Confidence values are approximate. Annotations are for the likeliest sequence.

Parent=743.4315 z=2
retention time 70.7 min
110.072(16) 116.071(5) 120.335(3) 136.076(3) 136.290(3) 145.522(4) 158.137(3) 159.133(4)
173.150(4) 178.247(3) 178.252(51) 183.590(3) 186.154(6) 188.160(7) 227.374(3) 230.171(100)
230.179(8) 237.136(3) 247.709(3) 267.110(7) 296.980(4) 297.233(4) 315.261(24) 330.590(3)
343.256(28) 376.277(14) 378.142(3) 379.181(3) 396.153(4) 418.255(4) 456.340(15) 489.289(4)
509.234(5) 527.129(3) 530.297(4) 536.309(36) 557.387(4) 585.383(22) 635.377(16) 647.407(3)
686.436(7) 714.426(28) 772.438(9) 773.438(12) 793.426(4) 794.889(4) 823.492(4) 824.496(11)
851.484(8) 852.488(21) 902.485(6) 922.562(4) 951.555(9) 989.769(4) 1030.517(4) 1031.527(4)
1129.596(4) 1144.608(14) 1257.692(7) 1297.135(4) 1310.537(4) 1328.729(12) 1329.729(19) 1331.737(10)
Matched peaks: 376.277 [y1], 536.309 [y2], 635.377 [y3], 772.438 [y4], 1030.517 [y6], 343.256 [b1], 456.340 [b2], 585.383 [b3], 714.426 [b4], 851.484 [b5], 315.261 [a1], 557.387 [a3], 686.436 [a4], 823.492 [a5], 378.142 [internal EEH-H2O], 396.153 [internal EEH], 509.234 [internal LEEH], 110.072 [immonium H], 230.171 [whole tag], 1031.527 [y6 13C]
Best hit: [+229.1629]-ILEEHVC[+57.0215]K[+229.1629], confident
Modifications: a TMT 6/10/11-plex tag on the N-terminus, carbamidomethylation on C7 and a TMT 6/10/11-plex tag on K8 | Theoretical neutral mass: 1484.8427 Da | Precursor error: +3.9 ppm | Backbone bonds with an ion: 7 of 7 | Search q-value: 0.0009 | Protein match: MazG nucleotide pyrophosphohydrolase (Dhaf_4426, B8FVM9) | Location: 97-104 | Protein's organism: Desulfitobacterium hafniense | Neutral mass: 1484.848 Da

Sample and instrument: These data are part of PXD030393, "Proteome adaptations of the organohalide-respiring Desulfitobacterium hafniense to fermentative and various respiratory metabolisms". Organism(s): Desulfitobacterium hafniense DCB-2. Experimental condition: strain: DCB-2; material: cells; extract: OFF-Gel peptide fraction; fraction: 05. Protease for the digest: trypsin. Tandem mass spectra were obtained on Orbitrap Fusion Lumos by means of HCD fragmentation.